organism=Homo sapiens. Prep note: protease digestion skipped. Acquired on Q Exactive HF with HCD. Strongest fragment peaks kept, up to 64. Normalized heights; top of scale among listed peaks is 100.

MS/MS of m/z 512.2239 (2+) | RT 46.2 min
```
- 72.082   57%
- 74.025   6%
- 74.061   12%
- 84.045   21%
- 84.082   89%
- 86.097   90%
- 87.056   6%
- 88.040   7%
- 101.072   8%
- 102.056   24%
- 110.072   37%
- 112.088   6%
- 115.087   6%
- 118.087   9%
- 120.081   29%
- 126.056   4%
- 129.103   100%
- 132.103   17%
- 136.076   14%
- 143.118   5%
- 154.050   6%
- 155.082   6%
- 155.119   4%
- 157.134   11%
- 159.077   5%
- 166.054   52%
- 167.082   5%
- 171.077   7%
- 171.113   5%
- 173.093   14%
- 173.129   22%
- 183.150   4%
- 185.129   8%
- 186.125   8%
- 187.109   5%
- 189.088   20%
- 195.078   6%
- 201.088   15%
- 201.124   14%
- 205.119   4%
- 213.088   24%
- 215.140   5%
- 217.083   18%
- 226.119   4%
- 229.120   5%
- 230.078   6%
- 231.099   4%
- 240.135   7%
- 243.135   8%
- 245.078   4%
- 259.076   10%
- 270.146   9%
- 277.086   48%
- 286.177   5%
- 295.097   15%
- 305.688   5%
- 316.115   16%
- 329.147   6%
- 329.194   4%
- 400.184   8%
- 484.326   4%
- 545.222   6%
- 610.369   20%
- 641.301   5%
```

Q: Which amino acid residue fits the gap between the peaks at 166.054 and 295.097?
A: Spacing 129.043 -> glutamate (E), residue mass 129.043.

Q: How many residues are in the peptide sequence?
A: A total of 9 residues.

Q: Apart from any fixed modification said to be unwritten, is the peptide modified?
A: Yes. Modification entry: oxidation on M9.

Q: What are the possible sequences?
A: SEDNVAIEM[Oxidation]
Conf.: 0.98

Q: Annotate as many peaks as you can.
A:
72.082 → imm. V
84.045 → imm. E-H2O
86.097 → imm. L/I
87.056 → imm. N
88.040 → imm. D
102.056 → imm. E
166.054 → y1
189.088 → a2
217.083 → b2
231.099 → y2-CH4SO
277.086 → y2-H2O
295.097 → y2
329.147 → internal DNV
400.184 → internal DNVA
545.222 → b5

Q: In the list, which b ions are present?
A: b2 and b5.